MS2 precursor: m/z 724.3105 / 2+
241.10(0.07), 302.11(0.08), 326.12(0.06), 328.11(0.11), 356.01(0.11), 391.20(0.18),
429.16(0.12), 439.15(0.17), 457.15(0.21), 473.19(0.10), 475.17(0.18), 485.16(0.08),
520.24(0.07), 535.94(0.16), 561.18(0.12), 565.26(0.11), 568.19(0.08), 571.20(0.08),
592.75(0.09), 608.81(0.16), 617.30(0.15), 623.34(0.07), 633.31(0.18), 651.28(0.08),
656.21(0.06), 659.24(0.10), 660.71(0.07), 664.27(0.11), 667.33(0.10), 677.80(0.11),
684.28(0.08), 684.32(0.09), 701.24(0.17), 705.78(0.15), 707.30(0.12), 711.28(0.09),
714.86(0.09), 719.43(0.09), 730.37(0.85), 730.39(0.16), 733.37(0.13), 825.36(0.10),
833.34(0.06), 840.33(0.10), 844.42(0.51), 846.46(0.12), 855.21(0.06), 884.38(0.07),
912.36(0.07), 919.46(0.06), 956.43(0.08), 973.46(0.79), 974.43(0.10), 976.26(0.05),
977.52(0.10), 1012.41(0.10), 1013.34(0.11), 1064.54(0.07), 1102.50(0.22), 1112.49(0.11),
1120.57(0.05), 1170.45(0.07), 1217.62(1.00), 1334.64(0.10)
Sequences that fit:
* [Acetyl]-SDTEENPLEESR - firm, 99%
Modified residues: acetylation on the N-terminus
Calculated monoisotopic mass: 1446.6110 Da
Explained intensity: 38%
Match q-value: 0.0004
Taxon: Mus musculus
Interpreted peaks: 328.11 b3-H2O, 391.20 y3, 457.15 b4-H2O, 475.17 b4, 520.24 y4, 633.31 y5, 651.28 y11-NH3++, 701.24 b6-NH3, 730.37 y6, 844.42 y7, 956.43 y8-NH3, 973.46 y8, 1102.50 y9

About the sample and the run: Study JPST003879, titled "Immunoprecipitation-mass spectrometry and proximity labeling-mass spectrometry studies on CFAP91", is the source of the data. Taxon: Mus musculus. The sample: method: nanoLC-MS/MS, timsTOF Pro. The enzyme used for digestion was trypsin.